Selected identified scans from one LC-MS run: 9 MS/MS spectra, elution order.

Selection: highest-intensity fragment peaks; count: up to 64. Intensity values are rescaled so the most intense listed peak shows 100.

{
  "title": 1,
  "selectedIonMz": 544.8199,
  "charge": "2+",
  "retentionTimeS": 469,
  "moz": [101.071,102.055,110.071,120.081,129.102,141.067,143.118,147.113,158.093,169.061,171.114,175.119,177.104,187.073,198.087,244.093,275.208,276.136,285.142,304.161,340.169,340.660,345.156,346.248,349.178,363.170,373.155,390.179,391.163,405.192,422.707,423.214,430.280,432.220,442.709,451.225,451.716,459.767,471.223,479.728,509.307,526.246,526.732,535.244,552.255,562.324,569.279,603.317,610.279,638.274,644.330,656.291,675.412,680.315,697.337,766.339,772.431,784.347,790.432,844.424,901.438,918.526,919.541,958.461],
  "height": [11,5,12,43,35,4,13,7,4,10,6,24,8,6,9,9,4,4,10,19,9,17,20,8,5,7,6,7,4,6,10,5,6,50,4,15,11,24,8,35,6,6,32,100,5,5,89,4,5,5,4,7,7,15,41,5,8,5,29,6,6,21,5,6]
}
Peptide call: AVKDLTDAKK
Estimated confidence: 90%
Modified residues: none; Stretches of unproven order: T6-D7
Labelled peaks: 129.102 y(1)-H2O; 143.118 a(2); 147.113 y(1); 171.114 b(2); 275.208 y(2); 346.248 y(3); 459.767 y(8)++; 509.307 y(9)++; 562.324 y(5); 675.412 y(6); 772.431 y(7)-H2O; 790.432 y(7); 918.526 y(8)
Probable second peptide in the scan: EGGFQHQER (2+, m/z 544.25): 175.119 y(1); 187.073 b(2); 244.093 b(3); 304.161 y(2); 391.163 b(4); 432.220 y(3); 569.279 y(4); 697.337 y(5); 901.438 y(7)

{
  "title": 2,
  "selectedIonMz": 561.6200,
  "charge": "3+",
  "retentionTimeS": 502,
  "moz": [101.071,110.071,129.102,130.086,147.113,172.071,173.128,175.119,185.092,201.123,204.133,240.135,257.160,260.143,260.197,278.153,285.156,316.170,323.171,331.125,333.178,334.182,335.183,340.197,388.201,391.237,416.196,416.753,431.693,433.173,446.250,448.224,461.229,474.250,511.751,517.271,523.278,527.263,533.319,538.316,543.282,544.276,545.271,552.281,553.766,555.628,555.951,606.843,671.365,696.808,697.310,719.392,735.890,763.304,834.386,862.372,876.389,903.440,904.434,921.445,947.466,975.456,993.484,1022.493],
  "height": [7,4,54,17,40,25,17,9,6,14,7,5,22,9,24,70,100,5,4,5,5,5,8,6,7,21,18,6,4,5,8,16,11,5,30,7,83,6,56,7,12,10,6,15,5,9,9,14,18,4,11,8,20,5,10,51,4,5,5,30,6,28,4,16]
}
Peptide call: DPEEHKDRTVISTR
Estimated confidence: 90%
Modified residues: none; Stretches of unproven order: K6-D7, R8-T13
Labelled peaks: 110.071 imm H; 175.119 y(1); 185.092 a(2); 416.753 y(7)++; 523.278 y(13)+++; 538.316 y(9)++; 555.951 precursor-NH3+++; 606.843 y(10)++; 671.365 y(11)++; 735.890 y(12)++

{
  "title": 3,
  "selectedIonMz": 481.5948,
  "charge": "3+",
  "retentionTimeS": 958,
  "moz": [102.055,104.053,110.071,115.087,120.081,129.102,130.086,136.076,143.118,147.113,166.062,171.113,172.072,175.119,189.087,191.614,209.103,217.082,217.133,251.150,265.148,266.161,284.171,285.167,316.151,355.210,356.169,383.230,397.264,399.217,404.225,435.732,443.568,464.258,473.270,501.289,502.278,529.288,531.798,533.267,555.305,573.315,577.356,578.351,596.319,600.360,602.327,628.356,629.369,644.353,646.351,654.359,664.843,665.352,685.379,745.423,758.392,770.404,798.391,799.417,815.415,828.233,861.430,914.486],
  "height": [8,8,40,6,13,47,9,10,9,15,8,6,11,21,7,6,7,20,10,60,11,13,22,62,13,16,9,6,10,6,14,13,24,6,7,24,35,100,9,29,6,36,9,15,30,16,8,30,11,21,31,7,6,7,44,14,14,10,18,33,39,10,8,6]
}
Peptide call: RQPFVGNAAFAHK
Estimated confidence: 99%
Modified residues: none; Stretches of unproven order: R1-Q2
Labelled peaks: 110.071 imm H; 120.081 imm F; 129.102 y(1)-H2O; 130.086 y(1)-NH3; 147.113 y(1); 172.072 int GN; 191.614 b(3)++; 209.103 int AH; 265.148 b(4)++; 266.161 y(2)-H2O; 284.171 y(2); 285.167 b(2); 355.210 y(3); 356.169 int FAH; 435.732 b(8)++; 501.289 a(4); 502.278 y(4); 529.288 b(4); 573.315 y(5); 600.360 a(5); 628.356 b(5); 644.353 y(6); 685.379 b(6); 758.392 y(7); 798.391 y(8)-NH3; 799.417 b(7); 815.415 y(8); 914.486 y(9)

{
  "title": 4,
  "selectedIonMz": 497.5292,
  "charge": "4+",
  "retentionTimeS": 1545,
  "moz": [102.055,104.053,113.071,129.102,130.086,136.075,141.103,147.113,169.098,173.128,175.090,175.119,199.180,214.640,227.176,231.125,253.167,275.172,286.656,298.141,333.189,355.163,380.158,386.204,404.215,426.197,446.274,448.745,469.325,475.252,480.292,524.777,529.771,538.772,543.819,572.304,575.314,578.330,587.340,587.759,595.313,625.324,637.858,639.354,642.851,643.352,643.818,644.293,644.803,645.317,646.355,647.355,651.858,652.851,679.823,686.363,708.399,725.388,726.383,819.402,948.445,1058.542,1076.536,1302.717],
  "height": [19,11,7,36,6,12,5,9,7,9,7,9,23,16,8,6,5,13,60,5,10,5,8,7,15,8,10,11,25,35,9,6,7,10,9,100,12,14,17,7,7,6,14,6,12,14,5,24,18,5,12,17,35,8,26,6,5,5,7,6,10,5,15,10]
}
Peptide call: LLKEFRVEASELPAEGAK
Estimated confidence: 99%
Modified residues: none; Stretches of unproven order: K3-A9, G16-A17
Labelled peaks: 102.055 imm E; 129.102 y(1)-H2O; 130.086 y(1)-NH3; 141.103 int PA-CO; 147.113 y(1); 169.098 int PA; 199.180 a(2); 227.176 b(2); 275.172 y(3); 286.656 y(6)++; 298.141 int PAE; 355.163 int PAEG; 386.204 y(4)-H2O; 404.215 y(4); 426.197 int PAEGA; 475.252 y(5); 543.819 b(9)++; 572.304 y(6); 578.330 b(10)-H2O++; 587.340 b(10)++; 642.851 b(11)-H2O++; 643.352 b(11)-H2O++ isotope; 651.858 b(11)++; 708.399 b(12)++; 1302.717 b(11)
Probable second peptide in the scan: SKTPEISVAELASR (3+, m/z 496.61): 175.119 y(1); 333.189 y(3); 446.274 y(4); 575.314 y(5); 646.355 y(6)

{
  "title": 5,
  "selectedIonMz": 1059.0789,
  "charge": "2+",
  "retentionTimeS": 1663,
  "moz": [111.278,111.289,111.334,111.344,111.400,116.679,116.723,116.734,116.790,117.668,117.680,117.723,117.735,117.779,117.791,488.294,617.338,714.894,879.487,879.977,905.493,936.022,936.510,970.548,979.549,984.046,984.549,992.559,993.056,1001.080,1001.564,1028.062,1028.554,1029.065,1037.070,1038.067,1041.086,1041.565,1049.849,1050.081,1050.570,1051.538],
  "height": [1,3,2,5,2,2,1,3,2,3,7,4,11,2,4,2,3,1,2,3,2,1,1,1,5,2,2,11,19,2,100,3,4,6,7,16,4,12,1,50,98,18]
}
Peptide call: FAIREGGRTVGAGRISEILD
Estimated confidence: 90%
Modified residues: none; Stretches of unproven order: F1-R4, G6-R14, I15-E17
Labelled peaks: 488.294 b(4); 617.338 b(5); 714.894 b(14)++; 879.487 b(17)++; 936.022 b(18)++; 984.046 b(19)-NH3++; 984.549 b(19)-NH3++ isotope; 992.559 b(19)++; 993.056 b(19)++ isotope; 1050.081 precursor-H2O++; 1050.570 precursor-NH3++

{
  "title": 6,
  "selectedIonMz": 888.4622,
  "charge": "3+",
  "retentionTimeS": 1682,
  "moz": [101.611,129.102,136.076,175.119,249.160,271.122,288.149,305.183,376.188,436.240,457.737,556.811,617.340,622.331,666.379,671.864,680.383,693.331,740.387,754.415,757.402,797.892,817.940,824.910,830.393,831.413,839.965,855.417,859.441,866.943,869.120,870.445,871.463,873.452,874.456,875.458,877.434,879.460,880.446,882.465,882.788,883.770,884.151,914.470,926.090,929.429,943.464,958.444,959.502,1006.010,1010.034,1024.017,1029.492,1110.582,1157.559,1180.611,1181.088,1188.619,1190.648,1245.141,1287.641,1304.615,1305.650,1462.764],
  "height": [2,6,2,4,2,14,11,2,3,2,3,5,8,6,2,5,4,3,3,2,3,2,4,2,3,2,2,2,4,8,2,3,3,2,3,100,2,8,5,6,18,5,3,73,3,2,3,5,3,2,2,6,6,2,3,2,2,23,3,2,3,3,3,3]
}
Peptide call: MRPLRPHIQMVFQDPAESLNQR
Estimated confidence: 90%
Modified residues: none; Stretches of unproven order: M1-R2, P3-V11, P15-A16, S18-N20
Labelled peaks: 175.119 y(1); 271.122 b(2)-NH3; 288.149 b(2); 436.240 b(7)-NH3++; 457.737 y(8)++; 556.811 b(9)-NH3++; 617.340 y(5); 622.331 b(10)-NH3++; 671.864 b(11)-NH3++; 680.383 b(11)++; 693.331 y(12)-H2O++; 817.940 b(13)++; 866.943 b(14)-NH3++; 871.463 b(7)-NH3; 875.458 b(14)++; 882.465 precursor-H2O+++; 882.788 precursor-NH3+++; 914.470 y(8); 959.502 b(16)++; 1024.017 b(17)++; 1029.492 y(9); 1157.559 y(10); 1181.088 b(20)++; 1188.619 y(20)++; 1245.141 b(21)++; 1304.615 y(11)

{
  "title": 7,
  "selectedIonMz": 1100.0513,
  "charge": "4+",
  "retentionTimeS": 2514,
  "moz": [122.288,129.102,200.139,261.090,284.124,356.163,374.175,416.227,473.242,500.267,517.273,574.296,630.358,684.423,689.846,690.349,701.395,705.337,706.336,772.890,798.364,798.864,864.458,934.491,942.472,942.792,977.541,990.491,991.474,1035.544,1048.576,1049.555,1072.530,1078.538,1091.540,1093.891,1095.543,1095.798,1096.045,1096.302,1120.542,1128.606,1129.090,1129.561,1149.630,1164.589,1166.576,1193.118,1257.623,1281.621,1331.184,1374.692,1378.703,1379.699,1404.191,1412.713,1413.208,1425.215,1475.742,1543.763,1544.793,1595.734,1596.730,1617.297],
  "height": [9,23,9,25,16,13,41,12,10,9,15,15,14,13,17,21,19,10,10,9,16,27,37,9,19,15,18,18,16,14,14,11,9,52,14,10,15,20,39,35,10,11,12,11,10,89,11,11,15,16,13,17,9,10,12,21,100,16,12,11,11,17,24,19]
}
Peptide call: LLRFESTSTEPGETTSFEEYLTRMKEGQTAIYALTGPSR
Estimated confidence: 90%
Modified residues: none; Stretches of unproven order: L1-S8, P11-E13, Y20-Q28, G36-R39
Labelled peaks: 284.124 int EPG; 416.227 y(4); 517.273 y(5); 574.296 b(10)-NH3++; 630.358 y(6); 701.395 y(7); 864.458 y(8); 934.491 b(8); 942.472 b(17)++; 977.541 y(9); 1035.544 b(9); 1048.576 y(10); 1078.538 y(29)+++; 1095.543 precursor-H2O++++; 1095.798 precursor-NH3++++; 1096.045 precursor-NH3++++ isotope; 1096.302 precursor-NH3++++ 2nd isotope; 1128.606 y(20)++; 1149.630 y(11); 1164.589 b(10); 1193.118 y(21)++; 1257.623 y(22)++; 1331.184 y(23)++; 1374.692 y(24)++; 1425.215 y(25)++; 1475.742 y(26)++; 1617.297 y(29)++

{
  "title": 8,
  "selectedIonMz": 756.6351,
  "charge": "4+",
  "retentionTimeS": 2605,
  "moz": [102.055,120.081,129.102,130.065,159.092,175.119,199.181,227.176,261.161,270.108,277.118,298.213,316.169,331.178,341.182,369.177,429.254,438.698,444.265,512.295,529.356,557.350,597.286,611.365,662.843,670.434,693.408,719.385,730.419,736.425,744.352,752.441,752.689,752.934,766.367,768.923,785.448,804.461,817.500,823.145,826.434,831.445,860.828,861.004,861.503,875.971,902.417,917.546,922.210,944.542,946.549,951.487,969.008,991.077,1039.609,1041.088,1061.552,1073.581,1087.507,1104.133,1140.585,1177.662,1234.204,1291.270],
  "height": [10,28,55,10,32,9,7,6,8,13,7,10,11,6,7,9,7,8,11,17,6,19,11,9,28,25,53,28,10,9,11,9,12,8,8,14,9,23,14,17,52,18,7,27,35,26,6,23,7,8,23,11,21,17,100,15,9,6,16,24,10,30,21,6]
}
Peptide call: DPGVDLFSAGQWVDVIGTSKGKGFQGAMR
Estimated confidence: 99%
Modified residues: none; Stretches of unproven order: D1-G3, D5-L6, S8-A9, G10-Q11, G17-K20, G21-K22, G23-M28
Labelled peaks: 120.081 imm F; 159.092 imm W; 175.119 y(1); 270.108 b(3); 341.182 a(4); 369.177 b(4); 597.286 b(6); 662.843 y(13)++; 719.385 y(14)++; 744.352 b(7); 766.367 y(7); 768.923 y(15)++; 826.434 y(16)++; 875.971 y(17)++; 902.417 b(9); 951.487 y(9); 969.008 y(18)++; 1061.552 y(20)++; 1087.507 b(11); 1140.585 y(22)++
Probable second peptide in the scan: KMALILFEPFIIHRLKELGYVHTVR (4+, m/z 756.69): 331.178 b(3); 444.265 b(4); 512.295 y(4); 557.350 b(5); 611.365 y(5); 670.434 b(6); 817.500 b(7); 831.445 y(7); 946.549 b(8); 1073.581 y(9)

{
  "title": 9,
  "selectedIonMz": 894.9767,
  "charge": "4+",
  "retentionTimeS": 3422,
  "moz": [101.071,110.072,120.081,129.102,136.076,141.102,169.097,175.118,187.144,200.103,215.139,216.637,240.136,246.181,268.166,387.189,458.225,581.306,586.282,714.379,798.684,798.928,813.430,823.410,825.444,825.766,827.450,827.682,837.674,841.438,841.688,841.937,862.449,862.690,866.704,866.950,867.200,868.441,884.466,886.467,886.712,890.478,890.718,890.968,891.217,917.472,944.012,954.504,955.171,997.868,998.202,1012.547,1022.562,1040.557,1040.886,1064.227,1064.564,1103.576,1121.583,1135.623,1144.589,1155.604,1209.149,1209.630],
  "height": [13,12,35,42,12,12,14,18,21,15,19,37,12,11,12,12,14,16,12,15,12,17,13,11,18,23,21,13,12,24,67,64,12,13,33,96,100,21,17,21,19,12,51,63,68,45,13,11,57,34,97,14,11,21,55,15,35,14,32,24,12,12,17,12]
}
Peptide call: LTGDAQKLFEMVMARFLAVFFPAAVFEDTRR
Estimated confidence: 90%
Modified residues: none; Stretches of unproven order: G3-D4, M11-L17, A18-F21, A23-V25, F26-D28, T29-R30
Labelled peaks: 101.071 imm Q; 120.081 imm F; 175.118 y(1); 187.144 a(2); 215.139 b(2); 216.637 y(3)++; 240.136 int PAA; 387.189 b(4); 458.225 b(5); 581.306 y(10)++; 586.282 b(6); 714.379 b(7); 813.430 y(14)++; 823.410 y(6); 825.444 y(21)+++; 827.450 b(8); 841.438 y(29)++++; 841.688 y(29)++++ isotope; 841.937 y(29)++++ 2nd isotope; 866.704 y(30)++++; 866.950 y(30)++++ isotope; 867.200 y(30)++++ 2nd isotope; 868.441 y(22)+++; 890.478 precursor-H2O++++; 890.718 precursor-NH3++++; 890.968 precursor-NH3++++ isotope; 891.217 precursor-NH3++++ 2nd isotope; 917.472 y(23)+++; 955.171 y(24)+++; 997.868 y(25)+++; 998.202 y(25)+++ isotope; 1012.547 y(17)-H2O++; 1040.557 y(26)+++; 1040.886 y(26)+++ isotope; 1064.227 y(27)+++; 1064.564 y(9); 1103.576 b(10); 1121.583 y(29)+++; 1144.589 y(10)-NH3

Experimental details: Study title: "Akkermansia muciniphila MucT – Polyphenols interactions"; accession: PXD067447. Origin (species): Akkermansia muciniphila ATCC BAA-835. Sample details: strain: MucT (ATCC BAA-835); material: cells; medium: basal medium; treatment: vehicle control; time: 21 h. The proteins had been digested by trypsin. Acquired on Orbitrap Exploris 480 with HCD.